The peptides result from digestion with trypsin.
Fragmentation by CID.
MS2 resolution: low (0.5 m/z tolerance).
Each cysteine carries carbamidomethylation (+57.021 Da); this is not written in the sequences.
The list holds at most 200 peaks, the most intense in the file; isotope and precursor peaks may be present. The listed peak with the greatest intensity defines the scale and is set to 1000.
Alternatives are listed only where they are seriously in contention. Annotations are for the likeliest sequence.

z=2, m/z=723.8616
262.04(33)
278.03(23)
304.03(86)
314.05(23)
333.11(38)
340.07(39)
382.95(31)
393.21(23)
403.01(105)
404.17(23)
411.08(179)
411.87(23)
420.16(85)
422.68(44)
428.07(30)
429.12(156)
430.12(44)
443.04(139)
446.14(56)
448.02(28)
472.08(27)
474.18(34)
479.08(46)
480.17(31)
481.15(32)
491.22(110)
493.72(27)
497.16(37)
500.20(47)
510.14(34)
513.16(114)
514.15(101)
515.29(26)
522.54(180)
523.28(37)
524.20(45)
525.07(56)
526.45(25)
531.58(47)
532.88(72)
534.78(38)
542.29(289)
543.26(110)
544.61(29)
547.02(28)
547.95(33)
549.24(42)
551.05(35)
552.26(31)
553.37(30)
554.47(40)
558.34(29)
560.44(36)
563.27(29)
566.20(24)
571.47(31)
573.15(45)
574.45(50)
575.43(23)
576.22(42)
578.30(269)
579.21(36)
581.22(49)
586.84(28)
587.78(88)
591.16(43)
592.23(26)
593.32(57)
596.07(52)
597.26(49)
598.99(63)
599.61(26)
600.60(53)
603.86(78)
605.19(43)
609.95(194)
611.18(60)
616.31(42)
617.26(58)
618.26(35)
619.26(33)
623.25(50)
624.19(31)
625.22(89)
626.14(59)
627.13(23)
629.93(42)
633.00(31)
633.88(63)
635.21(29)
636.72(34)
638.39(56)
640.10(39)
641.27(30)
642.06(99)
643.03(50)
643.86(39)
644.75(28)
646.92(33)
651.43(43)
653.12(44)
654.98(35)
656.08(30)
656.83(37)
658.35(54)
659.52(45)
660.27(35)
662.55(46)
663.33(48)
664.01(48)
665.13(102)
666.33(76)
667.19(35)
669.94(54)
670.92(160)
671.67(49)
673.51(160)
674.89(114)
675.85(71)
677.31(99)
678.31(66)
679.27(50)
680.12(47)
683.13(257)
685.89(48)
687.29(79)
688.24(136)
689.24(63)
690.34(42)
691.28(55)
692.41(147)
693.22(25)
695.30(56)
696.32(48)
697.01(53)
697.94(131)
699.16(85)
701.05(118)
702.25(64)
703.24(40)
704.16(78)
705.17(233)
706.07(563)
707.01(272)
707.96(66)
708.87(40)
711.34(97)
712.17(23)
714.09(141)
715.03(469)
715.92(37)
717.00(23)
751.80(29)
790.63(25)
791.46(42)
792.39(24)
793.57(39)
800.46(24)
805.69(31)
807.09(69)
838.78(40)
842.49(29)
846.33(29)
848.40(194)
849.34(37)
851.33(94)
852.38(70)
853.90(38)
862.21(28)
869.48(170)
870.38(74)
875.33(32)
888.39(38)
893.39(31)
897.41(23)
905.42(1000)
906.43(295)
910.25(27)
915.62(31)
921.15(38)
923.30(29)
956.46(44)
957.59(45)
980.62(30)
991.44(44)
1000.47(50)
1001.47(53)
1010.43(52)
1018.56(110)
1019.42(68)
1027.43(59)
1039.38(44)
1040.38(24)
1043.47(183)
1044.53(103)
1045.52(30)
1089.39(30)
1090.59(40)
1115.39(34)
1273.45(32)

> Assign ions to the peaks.
333.11 [y3]; 420.16 [y4]; 429.12 [b4]; 430.12 [b4 isotope]; 491.22 [y5]; 542.29 [b5]; 543.26 [b5 isotope]; 578.30 [y6]; 579.21 [y6 isotope]; 609.95 [y13^2+]; 677.31 [y7]; 715.03 [precursor-H2O^2+]; 848.40 [y9]; 849.34 [y9 isotope]; 851.33 [b9-H2O]; 869.48 [b9]; 870.38 [b9 isotope]; 905.42 [y10]; 906.43 [y10 isotope]; 956.46 [b10]; 1000.47 [y11-H2O]; 1010.43 [b11-NH3]; 1018.56 [y11]; 1019.42 [y11 isotope]

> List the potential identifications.
1. EVEAIGGNVSASASR	0.99

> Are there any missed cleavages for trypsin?
No missed cleavages.

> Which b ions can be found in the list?
b4, b5, b9 and b10.